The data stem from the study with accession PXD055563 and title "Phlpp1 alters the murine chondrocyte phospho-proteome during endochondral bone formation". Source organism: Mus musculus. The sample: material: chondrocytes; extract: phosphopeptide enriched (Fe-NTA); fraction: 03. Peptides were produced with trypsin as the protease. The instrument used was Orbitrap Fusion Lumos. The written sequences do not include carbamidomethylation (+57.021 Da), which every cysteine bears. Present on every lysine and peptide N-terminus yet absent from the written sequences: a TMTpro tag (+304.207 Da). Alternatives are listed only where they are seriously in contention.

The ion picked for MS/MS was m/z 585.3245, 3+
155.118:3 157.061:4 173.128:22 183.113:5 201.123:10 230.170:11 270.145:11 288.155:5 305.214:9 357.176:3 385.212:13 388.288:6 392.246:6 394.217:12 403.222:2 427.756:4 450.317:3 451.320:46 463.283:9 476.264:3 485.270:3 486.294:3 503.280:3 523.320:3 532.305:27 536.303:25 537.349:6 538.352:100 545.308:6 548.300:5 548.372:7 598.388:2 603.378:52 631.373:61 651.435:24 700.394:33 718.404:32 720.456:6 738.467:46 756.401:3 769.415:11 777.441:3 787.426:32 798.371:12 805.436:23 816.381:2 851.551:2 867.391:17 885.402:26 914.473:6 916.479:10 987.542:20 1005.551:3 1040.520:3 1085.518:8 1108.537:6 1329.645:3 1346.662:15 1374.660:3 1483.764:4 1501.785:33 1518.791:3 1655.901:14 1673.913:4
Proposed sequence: SAS[Phospho]VSSISLSK (secure, 99%)
Modifications: phosphorylation on S3; Elemental formula: C60[13C]14H131N14[15N]4O27P; Precursor mass error: -0.2 ppm; Bond coverage: 8 of 10
Fragment annotation: int(SI-CO) 173.128; int(SI-H2O) 183.113; int(SI) 201.123; int(SSI-H2O) 270.145; int(SSI) 288.155; whole tag 305.214; b1 392.246; y1 451.320; b2 463.283; b3-H3PO4 532.305; y2 538.352; b4-H3PO4 631.373; y3 651.435; b5-H3PO4 718.404; y4-H2O 720.456; y4 738.467; b5-H2O 798.371; b6-H3PO4 805.436; b5 816.381; y5 851.551; b6-H2O 885.402; b8-H3PO4 1005.551; b8-H2O 1085.518